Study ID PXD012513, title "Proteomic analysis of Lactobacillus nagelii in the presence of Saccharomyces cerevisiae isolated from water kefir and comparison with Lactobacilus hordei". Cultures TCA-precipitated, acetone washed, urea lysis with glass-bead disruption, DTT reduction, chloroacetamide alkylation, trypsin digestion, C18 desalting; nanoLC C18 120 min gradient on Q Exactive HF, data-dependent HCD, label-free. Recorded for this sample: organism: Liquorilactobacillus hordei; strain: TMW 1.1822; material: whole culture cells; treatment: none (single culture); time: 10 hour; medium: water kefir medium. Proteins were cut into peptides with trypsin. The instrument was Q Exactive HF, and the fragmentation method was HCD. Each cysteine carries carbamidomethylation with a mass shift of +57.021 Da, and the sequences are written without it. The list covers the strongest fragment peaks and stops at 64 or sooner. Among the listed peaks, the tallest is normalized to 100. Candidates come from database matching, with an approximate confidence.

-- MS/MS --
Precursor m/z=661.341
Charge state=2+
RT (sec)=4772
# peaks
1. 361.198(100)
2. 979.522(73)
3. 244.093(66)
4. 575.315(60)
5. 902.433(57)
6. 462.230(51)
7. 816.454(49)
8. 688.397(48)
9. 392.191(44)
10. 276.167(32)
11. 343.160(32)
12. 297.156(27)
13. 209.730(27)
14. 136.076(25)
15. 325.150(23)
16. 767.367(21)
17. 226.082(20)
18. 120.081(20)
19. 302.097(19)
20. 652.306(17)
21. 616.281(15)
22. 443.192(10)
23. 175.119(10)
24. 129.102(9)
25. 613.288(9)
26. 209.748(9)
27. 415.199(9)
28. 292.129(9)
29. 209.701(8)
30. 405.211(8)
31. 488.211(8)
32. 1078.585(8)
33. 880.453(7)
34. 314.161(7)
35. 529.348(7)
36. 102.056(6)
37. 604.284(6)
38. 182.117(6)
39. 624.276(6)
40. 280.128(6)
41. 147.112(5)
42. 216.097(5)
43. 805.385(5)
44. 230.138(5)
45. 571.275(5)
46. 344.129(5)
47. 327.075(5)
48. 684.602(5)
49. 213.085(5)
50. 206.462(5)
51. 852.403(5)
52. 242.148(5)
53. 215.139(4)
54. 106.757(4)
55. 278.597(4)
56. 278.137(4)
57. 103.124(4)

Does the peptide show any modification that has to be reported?
No.

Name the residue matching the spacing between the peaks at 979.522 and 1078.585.
Taking the difference yields 99.063, in agreement with valine (V), residue mass 99.068.

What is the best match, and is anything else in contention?
ENVYQIIGETR
How sure: confident
Alternative assignments: none

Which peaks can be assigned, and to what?
y1 +R: 175.119
y2 +T: 276.167
y3 +E: 405.211
y4 +G: 462.230
y5 +I: 575.315
y6 +I: 688.397
y7 +Q: 816.454
y8 +Y: 979.522
y9 +V: 1078.585
b2 +EN: 244.093
b3 +V: 343.160
b2-H2O: 226.082
b3-H2O: 325.150
b4-H2O: 488.211
a1: 102.056
a2: 216.097
QI internal: 242.148
YQ internal: 292.129
imm. Y: 136.076

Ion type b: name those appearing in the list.
b2 and b3.

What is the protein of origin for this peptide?
tRNA N6-adenosine threonylcarbamoyltransferase (tsaD, A0A3Q8CJW0, Liquorilactobacillus hordei), residues 153 to 163.

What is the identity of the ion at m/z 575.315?
m/z 575.315, ion y5, the last 5 residues (IGETR), charge 1+.